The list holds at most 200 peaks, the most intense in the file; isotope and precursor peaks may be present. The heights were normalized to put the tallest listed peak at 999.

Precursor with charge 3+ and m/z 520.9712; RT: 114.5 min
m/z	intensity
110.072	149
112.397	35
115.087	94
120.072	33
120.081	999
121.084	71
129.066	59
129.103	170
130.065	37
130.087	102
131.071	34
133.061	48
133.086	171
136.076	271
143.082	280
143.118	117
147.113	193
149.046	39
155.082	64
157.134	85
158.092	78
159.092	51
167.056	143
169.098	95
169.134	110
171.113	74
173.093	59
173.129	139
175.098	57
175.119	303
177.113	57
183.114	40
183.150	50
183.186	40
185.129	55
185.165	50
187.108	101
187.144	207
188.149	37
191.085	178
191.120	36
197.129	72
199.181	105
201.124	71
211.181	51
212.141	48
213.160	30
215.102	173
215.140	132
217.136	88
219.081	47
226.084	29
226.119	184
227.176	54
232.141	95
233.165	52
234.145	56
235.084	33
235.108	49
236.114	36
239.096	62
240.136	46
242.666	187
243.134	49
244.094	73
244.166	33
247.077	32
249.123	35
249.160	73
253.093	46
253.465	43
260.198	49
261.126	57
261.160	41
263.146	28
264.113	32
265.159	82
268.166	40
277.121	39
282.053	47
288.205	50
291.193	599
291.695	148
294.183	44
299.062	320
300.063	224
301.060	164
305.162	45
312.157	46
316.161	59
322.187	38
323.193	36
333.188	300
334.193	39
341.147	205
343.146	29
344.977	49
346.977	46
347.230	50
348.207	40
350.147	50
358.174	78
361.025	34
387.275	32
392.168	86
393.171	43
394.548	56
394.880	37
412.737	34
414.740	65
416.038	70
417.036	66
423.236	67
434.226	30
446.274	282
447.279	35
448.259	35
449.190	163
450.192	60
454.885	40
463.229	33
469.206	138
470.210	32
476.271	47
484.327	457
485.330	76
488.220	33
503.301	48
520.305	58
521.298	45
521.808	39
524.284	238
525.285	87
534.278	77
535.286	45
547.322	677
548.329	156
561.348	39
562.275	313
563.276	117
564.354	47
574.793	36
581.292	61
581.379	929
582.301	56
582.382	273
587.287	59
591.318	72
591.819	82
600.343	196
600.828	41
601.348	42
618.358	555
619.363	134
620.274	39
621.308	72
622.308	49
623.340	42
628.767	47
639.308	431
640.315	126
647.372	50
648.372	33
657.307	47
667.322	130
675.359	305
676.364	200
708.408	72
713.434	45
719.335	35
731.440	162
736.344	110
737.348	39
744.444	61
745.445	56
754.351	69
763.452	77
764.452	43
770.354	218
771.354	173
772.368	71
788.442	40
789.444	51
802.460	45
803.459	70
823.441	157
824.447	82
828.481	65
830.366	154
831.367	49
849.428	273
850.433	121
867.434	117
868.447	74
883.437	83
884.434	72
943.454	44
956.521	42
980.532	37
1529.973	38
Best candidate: IPHDFGLSIPPVIR
Conf.: high, 90%
PTMs: none | Elemental formula: C74H117N19O18 | Calculated mass: 1559.8824 Da | Bonds covered: 9 of 13 | Source protein: Poly [ADP-ribose] polymerase 2 (Parp2, O88554) | Protein positions: 285-298 | Protein's organism: Mus musculus | Neutral mass: 1559.892 Da
Peaks accounted for:
| m/z | ion |
|---|---|
| 110.072 | H immonium |
| 120.081 | F immonium |
| 121.084 | F immonium isotope |
| 158.092 | y1-17 |
| 175.119 | y1 |
| 183.150 | a2 |
| 242.666 | y4^2 |
| 288.205 | y2 |
| 291.193 | y5^2 |
| 291.695 | y5^2 isotope |
| 294.183 | internal PPV |
| 348.207 | b3 |
| 350.147 | internal PHD |
| 387.275 | y3 |
| 434.226 | b8^2 |
| 463.229 | b4 |
| 484.327 | y4 |
| 485.330 | y4 isotope |
| 564.354 | y5-17 |
| 581.379 | y5 |
| 582.382 | y5 isotope |
| 667.322 | b6 |
| 849.428 | b8-18 |
| 850.433 | b8-18 isotope |
| 867.434 | b8 |
| 980.532 | b9 |
Likely also present: VDFPQDQLATLTGR [z=3] - b2 215.102, y2 232.141, y3 333.188, y4 446.274, y5 547.322, b5 587.287, y6 618.358, y7 731.440, b7 830.366, b8 943.454

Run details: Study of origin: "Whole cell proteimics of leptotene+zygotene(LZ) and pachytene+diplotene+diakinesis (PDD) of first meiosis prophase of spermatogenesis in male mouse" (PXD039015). Organism(s): Mus musculus. Digested with trypsin. Acquisition details: instrument Q Exactive Plus, fragmentation HCD.